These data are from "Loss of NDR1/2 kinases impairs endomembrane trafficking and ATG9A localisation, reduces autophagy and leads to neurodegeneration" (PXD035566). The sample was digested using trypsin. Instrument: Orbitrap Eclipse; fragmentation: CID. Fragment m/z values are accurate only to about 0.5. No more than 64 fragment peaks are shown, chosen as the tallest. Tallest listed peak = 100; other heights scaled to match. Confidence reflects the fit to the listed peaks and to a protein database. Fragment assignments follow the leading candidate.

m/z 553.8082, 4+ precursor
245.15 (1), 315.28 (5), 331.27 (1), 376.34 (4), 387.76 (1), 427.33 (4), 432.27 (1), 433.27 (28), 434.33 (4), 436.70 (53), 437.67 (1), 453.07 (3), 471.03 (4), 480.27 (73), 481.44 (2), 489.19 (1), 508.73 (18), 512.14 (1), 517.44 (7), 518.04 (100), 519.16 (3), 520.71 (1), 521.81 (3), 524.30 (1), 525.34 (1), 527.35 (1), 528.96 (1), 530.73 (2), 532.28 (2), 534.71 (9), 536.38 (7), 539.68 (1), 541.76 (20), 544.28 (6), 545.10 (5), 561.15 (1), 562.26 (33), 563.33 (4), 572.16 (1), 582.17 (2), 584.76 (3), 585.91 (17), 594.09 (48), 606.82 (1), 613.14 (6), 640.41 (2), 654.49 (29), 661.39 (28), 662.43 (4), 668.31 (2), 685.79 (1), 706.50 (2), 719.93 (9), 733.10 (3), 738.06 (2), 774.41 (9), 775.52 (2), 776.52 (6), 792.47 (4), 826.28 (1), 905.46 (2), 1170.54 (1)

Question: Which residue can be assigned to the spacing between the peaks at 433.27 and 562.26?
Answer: Delta = 128.99; match: glutamate (E) (residue mass 129.04).

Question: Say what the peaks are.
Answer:
b12³⁺	518.04
b11³⁺	480.27
b10³⁺ or b6²⁺	436.70
b14³⁺	594.09
y3	562.26
b10²⁺	654.49
y2	433.27
y4	661.39
b9²⁺	585.91
y5	774.41
b11²⁺	719.93
b8²⁺	536.38
y3-H2O	544.28
b12²⁺	776.52
b4²⁺	315.28
y3 13C	563.33
y1	376.34
y4 13C	662.43
y12²⁺	792.47
y2 13C	434.33
y7²⁺	521.81
y5 13C	775.52

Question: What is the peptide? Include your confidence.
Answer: (tmt)-ARGDLEEAVHMLVEGK(tmt)
Est. probability: 99%

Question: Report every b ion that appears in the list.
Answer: b4, b8, b9, b10, b11, b12 and b14.

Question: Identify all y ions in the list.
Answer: y1, y2, y3, y4, y5, y7 and y12.

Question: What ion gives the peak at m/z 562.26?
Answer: m/z 562.26 is due to y3, that is, the last 3 residues (EGK), charge 1+.